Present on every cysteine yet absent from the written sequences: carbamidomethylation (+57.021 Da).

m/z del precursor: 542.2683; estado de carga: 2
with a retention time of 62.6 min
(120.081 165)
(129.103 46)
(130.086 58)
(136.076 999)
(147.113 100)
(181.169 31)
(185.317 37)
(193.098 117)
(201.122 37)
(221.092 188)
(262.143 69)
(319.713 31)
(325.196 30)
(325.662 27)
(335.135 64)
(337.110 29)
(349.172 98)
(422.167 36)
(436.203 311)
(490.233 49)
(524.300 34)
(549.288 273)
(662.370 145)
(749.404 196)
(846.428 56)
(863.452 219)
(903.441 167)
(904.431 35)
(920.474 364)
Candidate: YGNSLISSDK
Assignment confidence: 99%
Mods: none | Chemical formula: C46H74N12O18 | Precursor error: -2.2 ppm | Share of listed intensity explained: 88% | From protein: glucan 1,4-alpha-glucosidase (AO090003000321, Q2ULP9) | Position in protein: 165-174 | Species: Aspergillus oryzae | Observed mass: 1082.522 Da
Marked peaks: 129.103 -> y(1)-H2O+ | 130.086 -> y(1)-NH3+ | 136.076 -> imm. Y | 147.113 -> y(1)+ | 193.098 -> a(2)+ | 201.122 -> internal SL | 221.092 -> b(2)+ | 262.143 -> y(2)+ | 335.135 -> b(3)+ | 349.172 -> y(3)+ | 422.167 -> b(4)+ | 436.203 -> y(4)+ | 549.288 -> y(5)+ | 662.370 -> y(6)+ | 749.404 -> y(7)+ | 846.428 -> y(8)-NH3+ | 863.452 -> y(8)+ | 903.441 -> y(9)-NH3+ | 920.474 -> y(9)+

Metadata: Species listed for the study: Lathyrus oleraceus and Aspergillus oryzae RIB40. The study asks how spore inoculum size affects solid-state fermentation of whole yellow pea by Aspergillus oryzae, grown for 7 days. Aqueous extracts of colonized peas from different inoculum sizes were compared by secretome proteomics, alongside enzyme assays, colonization, biomass loss and sporulation. Sample details: material: aqueous extract of colonized pea; time: 7 days; medium: whole yellow pea (solid-state fermentation). Enzyme used for proteolysis: trypsin. Acquired on Orbitrap Exploris 480.